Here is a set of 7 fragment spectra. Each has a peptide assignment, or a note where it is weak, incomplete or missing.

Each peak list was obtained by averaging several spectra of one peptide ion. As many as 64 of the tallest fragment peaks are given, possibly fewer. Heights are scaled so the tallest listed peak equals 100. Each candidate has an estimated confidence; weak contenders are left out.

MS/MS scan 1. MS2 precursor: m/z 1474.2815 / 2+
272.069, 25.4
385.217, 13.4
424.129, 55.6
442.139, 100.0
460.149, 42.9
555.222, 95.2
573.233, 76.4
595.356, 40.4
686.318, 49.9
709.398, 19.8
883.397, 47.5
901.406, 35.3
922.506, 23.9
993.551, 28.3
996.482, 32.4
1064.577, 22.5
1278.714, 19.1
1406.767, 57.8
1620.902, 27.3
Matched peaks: b2 272.07, y3 385.22, b4-H2O 442.14, b4 460.15, b5-H2O 555.22, b5 573.23, y5 595.36, b6 686.32, y6 709.40, b8-H2O 883.40, b8 901.41, y9 922.51, y10 993.55, b9-H2O 996.48, y11 1064.58, y13 1278.71, y15 1406.77, y17 1620.90
Call: Q[-17.0265]C[+57.0215]STLLNTIELATLGATLAAGGVNPLTHK
P(correct): 99%
Modifications: cyclisation to pyroglutamate on Q1 and carbamidomethylation on C2 | Cleavages seen: 14 of 28 | Stretches of unproven order: Q1-C2, S3-T4, N7-T8, I9-A12, T13-L14, G15-A16, T17-L18, G21-V23, P25-L26, T27-K29

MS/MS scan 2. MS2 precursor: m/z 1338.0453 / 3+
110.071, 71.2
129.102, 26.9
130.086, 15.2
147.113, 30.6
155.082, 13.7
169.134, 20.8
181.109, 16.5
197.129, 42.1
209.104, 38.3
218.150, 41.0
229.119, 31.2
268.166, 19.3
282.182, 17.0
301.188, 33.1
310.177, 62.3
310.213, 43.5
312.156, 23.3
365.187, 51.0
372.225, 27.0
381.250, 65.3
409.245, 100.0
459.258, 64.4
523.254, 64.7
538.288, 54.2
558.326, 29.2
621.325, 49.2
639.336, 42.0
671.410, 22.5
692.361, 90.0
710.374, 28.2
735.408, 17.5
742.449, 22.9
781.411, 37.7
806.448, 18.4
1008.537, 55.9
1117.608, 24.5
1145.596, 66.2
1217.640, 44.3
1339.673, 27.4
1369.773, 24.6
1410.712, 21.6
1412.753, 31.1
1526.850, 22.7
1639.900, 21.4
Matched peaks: immonium H 110.07, y1-H2O 129.10, y1-NH3 130.09, y1 147.11, int PG 155.08, int PV-CO 169.13, int HA-CO 181.11, int PV 197.13, int HA 209.10, y2 218.15, int VE 229.12, int APV 268.17, a3 282.18, y3-CH4SO 301.19, b3 310.18, int PVI 310.21, y3 365.19, y4-CH4SO 372.23, a4 381.25, b4 409.25, y5-CH4SO 459.26, y5 523.25, b5 538.29, y6-CH4SO 558.33, b6-H2O 621.33, b6 639.34, y7-CH4SO 671.41, b7-H2O 692.36, b7 710.37, y7 735.41, y8-CH4SO 742.45, b8 781.41, y8 806.45, b10 1008.54, a11 1117.61, b11 1145.60, y14-CH4SO 1369.77, b14 1412.75
Call: Q[-17.0265]VVVETAANLHAPVIIAGTPGTFTHAGTENLLALVSAM[+15.9949]AK
P(correct): 90%
Modifications: cyclisation to pyroglutamate on Q1 and oxidation on M38 | Cleavages seen: 15 of 39 | Stretches of unproven order: Q1-V3, N9-L10, A12-V14, I15-L32, L34-V35, S36-A37

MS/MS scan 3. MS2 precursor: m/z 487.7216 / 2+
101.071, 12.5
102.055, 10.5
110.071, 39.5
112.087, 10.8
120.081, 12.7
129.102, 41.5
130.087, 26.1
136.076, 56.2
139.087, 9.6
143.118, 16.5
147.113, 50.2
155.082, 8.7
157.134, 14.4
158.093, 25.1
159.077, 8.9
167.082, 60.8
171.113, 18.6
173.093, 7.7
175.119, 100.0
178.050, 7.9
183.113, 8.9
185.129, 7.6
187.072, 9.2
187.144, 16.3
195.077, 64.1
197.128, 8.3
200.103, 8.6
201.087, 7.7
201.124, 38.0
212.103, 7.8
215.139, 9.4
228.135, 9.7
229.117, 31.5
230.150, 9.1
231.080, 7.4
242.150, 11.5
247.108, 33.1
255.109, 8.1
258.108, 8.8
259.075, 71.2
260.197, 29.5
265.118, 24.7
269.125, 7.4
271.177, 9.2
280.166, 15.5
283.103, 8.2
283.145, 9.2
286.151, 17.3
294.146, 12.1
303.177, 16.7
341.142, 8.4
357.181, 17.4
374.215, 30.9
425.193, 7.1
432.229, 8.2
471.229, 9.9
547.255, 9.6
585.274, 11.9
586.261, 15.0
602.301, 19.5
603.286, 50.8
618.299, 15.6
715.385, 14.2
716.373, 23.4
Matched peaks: immonium Q 101.07, immonium R-NH3 112.09, y1-NH3 158.09, y1 175.12, b2-CH4SO 195.08, a2 231.08, b2 259.08, y2-NH3 286.15, y2 303.18, y3 374.22, y4-NH3 471.23, y5-NH3 586.26, y5 603.29, y6 716.37
Call: Q[-17.0265]M[+15.9949]LN[+0.9840]NAQR
P(correct): 60%
Could also be: Q[-17.0265]M[+15.9949]LNN[+0.9840]AQR, probability 35%
These differ only in where the modification sits.

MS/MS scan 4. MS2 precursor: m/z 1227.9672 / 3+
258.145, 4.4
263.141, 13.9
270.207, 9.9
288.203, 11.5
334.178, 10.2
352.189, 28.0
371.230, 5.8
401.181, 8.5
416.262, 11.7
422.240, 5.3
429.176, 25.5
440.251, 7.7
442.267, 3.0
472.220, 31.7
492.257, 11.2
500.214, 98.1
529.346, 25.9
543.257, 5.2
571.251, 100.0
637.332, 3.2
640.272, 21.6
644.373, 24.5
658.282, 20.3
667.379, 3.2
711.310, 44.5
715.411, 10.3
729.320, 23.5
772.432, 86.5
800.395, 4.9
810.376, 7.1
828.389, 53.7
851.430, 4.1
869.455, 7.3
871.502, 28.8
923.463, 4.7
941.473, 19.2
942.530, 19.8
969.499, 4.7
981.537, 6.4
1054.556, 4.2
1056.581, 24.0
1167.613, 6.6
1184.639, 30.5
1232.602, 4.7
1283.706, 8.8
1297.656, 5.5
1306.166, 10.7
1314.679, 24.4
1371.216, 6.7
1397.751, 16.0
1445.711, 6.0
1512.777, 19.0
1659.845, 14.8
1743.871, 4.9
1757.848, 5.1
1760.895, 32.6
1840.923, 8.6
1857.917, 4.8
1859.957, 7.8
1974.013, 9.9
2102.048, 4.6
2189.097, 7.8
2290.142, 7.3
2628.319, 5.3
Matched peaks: int SAV 258.15, y2 288.20, int SAVI 371.23, a4 401.18, y3 416.26, b4 429.18, int PQLT 440.25, a5 472.22, b5 500.21, y4 529.35, a6 543.26, b6 571.25, b7-H2O 640.27, y5 644.37, b7 658.28, b8-H2O 711.31, y6 715.41, b8 729.32, y7 772.43, a9 800.40, b9-H2O 810.38, b9 828.39, y8 871.50, b10-H2O 923.46, b10 941.47, y9 942.53, b11 1054.56, y10 1056.58, y11-NH3 1167.61, y11 1184.64, y12 1283.71, y24-NH3(2+) 1306.17, y24(2+) 1314.68, y25(2+) 1371.22, y13 1397.75, y14 1512.78, y15 1659.85, y16-NH3 1743.87, y16 1760.90, y17 1859.96, y18 1974.01, y19 2102.05, y20 2189.10, y21 2290.14, y24 2628.32
Call: Q[-17.0265]YGPAASAVILPQLTSQNVTFDNVQNAVGADLQIR
P(correct): 99%
Modifications: cyclisation to pyroglutamate on Q1 | Cleavages seen: 28 of 34 | Stretches of unproven order: Q1-P4, P12-L14, I34-R35

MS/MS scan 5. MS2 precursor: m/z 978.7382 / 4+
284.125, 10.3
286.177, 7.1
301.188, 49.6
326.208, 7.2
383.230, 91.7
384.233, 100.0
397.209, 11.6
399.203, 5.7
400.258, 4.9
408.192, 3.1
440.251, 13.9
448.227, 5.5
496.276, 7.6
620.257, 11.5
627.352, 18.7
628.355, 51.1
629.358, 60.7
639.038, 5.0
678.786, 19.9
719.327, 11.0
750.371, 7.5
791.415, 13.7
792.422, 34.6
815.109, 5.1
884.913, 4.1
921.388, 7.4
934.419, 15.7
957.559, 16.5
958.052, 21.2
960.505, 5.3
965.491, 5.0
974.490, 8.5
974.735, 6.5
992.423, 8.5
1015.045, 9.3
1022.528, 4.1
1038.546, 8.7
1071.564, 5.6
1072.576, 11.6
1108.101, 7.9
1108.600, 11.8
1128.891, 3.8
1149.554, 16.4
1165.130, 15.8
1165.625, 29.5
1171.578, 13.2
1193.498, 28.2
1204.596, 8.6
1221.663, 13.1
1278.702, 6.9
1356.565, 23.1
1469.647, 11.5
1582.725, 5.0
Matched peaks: int DPA 284.13, y3 301.19, y4-NH3 383.23, y4 400.26, b5 620.26, b12(2+) 678.79, b6 719.33, y24(3+) 815.11, b16(2+) 884.91, b8 921.39, y19(2+) 957.56, y19(2+)+i 958.05, precursor-NH3(4+) 974.49, precursor-NH3(4+)+i 974.74, b9 992.42, y21(2+) 1072.58, y22(2+) 1108.10, y22(2+)+i 1108.60, b32(3+) 1128.89, y23(2+) 1165.63, b33(3+) 1171.58, b11 1193.50, b34(3+) 1204.60, y25(2+) 1278.70, b12 1356.57, b13 1469.65, b14 1582.73
Call: Q[-17.0265]GQWHVSDASNYLLN[+0.9840]ADDPAHIALRPSATSLAQVPGK
P(correct): 90%
Modifications: cyclisation to pyroglutamate on Q1 and deamidation on N15 | Cleavages seen: 14 of 36 | Stretches of unproven order: Q1-H5, S7-D8, S10-N11, P19-A32, P35-K37

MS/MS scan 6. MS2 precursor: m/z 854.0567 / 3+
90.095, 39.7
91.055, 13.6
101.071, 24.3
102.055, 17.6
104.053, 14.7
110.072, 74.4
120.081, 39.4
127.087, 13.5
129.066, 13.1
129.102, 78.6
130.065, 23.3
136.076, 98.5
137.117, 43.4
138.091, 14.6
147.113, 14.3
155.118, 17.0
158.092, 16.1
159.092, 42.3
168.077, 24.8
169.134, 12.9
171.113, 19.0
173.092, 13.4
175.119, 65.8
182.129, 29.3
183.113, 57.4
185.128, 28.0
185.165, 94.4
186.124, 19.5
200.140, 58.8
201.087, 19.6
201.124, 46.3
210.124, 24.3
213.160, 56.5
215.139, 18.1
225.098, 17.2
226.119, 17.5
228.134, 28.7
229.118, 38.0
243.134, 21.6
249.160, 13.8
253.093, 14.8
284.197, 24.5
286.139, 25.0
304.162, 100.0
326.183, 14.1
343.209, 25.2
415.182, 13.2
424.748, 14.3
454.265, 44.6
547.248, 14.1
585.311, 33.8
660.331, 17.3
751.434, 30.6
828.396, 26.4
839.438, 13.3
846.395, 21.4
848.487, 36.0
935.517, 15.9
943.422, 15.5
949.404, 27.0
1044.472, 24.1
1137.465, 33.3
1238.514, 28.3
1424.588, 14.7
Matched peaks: a1 101.07, immonium E 102.06, immonium M 104.05, immonium H 110.07, y1-NH3 158.09, immonium W 159.09, y1 175.12, a2 200.14, b2-H2O 210.12, b2 228.13, y2 304.16, y5 547.25, y6 660.33, y8 846.40, y9 949.40, y11 1137.47, y12 1238.51, y13 1424.59
Call: QVIDASHAEGKWTGMCGELAGDER
P(correct): 90%
Modifications: none | Cleavages seen: 10 of 23 | Stretches of unproven order: Q1-V2, I3-K11, G14-M15, G17-E18, A20-D22

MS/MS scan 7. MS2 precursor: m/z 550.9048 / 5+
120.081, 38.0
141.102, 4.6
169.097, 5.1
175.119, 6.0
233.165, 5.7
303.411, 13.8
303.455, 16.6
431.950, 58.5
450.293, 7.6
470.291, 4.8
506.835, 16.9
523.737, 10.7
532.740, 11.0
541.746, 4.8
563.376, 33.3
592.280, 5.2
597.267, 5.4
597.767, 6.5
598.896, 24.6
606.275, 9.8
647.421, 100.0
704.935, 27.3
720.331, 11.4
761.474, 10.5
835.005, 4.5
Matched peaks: immonium F 120.08, int PA-CO 141.10, int PA 169.10, y1 175.12, y11(3+) 431.95, y7(2+) 450.29, y12(3+) 470.29, y8(2+) 506.84, b11-H2O(2+) 532.74, b11(2+) 541.75, y9(2+) 563.38, y10(2+) 598.90, b12-H2O(2+) 606.28, y11(2+) 647.42, y12(2+) 704.94, b14-H2O(2+) 720.33, y13(2+) 761.47, y14(2+) 835.01
Call: QGTDTGHLNGTFLDPALIKRVEIVR
P(correct): 90%
Modifications: none | Cleavages seen: 9 of 24 | Stretches of unproven order: Q1-T11, K19-V24

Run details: Organism: Escherichia coli. MS/MS fragmentation: HCD.